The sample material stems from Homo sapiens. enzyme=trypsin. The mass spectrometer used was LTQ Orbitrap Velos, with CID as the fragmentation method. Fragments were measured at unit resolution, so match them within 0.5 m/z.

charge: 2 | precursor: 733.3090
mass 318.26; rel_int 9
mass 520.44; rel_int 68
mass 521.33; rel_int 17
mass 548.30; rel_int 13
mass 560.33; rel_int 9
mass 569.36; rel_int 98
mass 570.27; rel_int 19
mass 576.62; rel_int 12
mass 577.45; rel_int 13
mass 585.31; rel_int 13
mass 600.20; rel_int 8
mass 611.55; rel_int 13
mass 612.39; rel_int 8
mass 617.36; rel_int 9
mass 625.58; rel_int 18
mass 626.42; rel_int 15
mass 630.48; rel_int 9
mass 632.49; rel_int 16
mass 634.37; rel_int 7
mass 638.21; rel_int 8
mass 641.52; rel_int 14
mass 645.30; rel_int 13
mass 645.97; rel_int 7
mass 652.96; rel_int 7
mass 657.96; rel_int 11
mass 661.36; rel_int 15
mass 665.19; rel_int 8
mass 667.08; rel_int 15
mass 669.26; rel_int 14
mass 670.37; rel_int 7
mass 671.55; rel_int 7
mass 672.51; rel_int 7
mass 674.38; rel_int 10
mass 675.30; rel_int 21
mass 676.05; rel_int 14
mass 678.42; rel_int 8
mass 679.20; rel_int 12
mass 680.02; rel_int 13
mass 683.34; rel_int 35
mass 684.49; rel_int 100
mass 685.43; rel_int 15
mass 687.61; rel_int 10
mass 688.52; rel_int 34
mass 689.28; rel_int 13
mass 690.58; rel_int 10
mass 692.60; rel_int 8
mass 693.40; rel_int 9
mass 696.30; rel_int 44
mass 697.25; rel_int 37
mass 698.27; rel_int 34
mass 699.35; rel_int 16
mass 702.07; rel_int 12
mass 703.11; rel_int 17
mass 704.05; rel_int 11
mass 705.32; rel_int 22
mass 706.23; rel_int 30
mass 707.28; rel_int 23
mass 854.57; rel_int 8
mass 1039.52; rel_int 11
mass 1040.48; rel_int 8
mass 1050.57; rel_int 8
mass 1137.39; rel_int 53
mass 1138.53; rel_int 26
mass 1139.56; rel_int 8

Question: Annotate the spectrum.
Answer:
318.26: y3
520.44: y9-98^2 or y8^2
569.36: y9^2
585.31: y6-98
669.26: y11^2
683.34: y6
684.49: parent-98^2
1039.52: y9-98
1050.57: b10-98
1137.39: y9
1138.53: y9 iso1

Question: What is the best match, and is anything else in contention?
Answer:
* AGSLPNY(ph)AT(ph)INGK - 99%

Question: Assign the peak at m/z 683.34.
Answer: That's y6 at m/z 683.34, in other words the last 6 residues (ATINGK), charge 1+.

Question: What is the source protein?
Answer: Tensin-1 (TNS1, Q9HBL0), residues 1502 to 1514.

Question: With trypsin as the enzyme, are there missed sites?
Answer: Missed cleavages: none.

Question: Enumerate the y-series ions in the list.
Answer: y3, y6, y9 and y11.